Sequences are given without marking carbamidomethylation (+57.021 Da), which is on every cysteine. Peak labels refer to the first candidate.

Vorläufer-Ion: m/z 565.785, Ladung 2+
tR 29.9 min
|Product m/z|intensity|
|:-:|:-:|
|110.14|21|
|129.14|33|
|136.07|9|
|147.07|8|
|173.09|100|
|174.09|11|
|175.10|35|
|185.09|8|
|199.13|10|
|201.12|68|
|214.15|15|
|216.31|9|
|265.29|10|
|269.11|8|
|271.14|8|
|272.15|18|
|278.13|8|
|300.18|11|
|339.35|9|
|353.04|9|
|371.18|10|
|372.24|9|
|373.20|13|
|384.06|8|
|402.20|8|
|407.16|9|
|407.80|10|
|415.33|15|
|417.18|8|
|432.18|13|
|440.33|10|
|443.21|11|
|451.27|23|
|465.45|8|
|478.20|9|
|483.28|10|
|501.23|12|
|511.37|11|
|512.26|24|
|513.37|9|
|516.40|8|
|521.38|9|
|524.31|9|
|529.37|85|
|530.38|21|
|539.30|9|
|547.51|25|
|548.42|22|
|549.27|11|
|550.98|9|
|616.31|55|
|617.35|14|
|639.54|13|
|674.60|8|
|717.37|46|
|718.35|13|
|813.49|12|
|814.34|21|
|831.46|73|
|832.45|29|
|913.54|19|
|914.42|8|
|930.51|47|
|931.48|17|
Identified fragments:
a2	173.09
y4	529.37
y7	831.46
b2	201.12
y5	616.31
y8	930.51
y6	717.37
y1	175.10
y7 13C	832.45
y4-NH3	512.26
y4 13C	530.38
y7-NH3	814.34
a3	272.15
y8 13C	931.48
y5 13C	617.35
y6 13C	718.35
y3	432.18
b3	300.18
y4-H2O	511.37
y4-NH3 13C	513.37
Likeliest peptide: SIVNTSPPCR
Estimated confidence: 99%
Not ruled out: none in contention
Matched intensity: 58% | Cleavages seen: 7 of 9 | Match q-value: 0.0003 | Observed mass: 1129.555 Da | Residues the ladder does not order: S1-I2, P8-C9

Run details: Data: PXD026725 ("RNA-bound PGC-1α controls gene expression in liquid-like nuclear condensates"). The material is from Mus musculus. Proteolysis: trypsin. Fragment m/z values are accurate only to about 0.5.